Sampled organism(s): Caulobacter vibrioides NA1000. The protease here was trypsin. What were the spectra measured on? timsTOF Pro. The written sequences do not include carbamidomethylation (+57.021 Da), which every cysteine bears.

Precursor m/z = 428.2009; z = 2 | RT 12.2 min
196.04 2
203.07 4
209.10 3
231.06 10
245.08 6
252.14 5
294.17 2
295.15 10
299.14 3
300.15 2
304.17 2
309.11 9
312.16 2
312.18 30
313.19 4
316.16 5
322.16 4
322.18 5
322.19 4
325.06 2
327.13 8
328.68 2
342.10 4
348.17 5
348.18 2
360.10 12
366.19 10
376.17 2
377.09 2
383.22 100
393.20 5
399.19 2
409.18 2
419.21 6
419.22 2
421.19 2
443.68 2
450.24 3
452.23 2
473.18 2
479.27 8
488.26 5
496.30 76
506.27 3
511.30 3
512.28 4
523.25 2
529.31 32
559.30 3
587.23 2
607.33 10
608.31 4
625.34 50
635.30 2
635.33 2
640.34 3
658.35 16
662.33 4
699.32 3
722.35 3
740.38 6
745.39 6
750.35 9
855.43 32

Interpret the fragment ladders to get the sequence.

Since the precursor at m/z 428.2009 has charge 2+, its neutral mass is 854.387 Da.

We read the y series from the C-terminus, starting from water plus a proton (19.018):
y2 312.18: +293.16 = a gap that fits H + R (order open)
y3 383.22: +71.04 = A
y4 496.30: +113.08 = L/I
y5 625.34: +129.04 = E
y6 740.38: +115.04 = D
The gap from the last y ion to the whole peptide (MH+) is 115.01, which corresponds to D

b ladder, read from the N-terminal end, beginning with a proton (1.007):
b2 231.06: +230.05 = tentatively D + D
b3 360.10: +129.04 = E
b4 473.18: +113.08 = L/I
Whole peptide (MH+, less water) minus the last b ion: 364.20 = an unassigned stretch

Result: DDELA[gap 293.16], incomplete where a mass is shown. L stands for leucine or isoleucine, which have the same mass.

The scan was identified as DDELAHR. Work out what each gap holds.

Gap 293.16 -> HR (293.160)
Whole peptide: calculated 854.388 Da, measured 854.387.

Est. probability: 99%
Peak labels:
a2: 203.07
int(AH): 209.10
b2: 231.06
int(DE): 245.08
y2-H2O: 294.17
y2-NH3: 295.15
y5-H2O++: 304.17
y2: 312.18
int(LAH): 322.19
b3-H2O: 342.10
b3: 360.10
y3-NH3: 366.19
y3: 383.22
b4: 473.18
y4-NH3: 479.27
y4: 496.30
y5-H2O: 607.33
y5-NH3: 608.31
y5: 625.34
y6-H2O: 722.35
y6: 740.38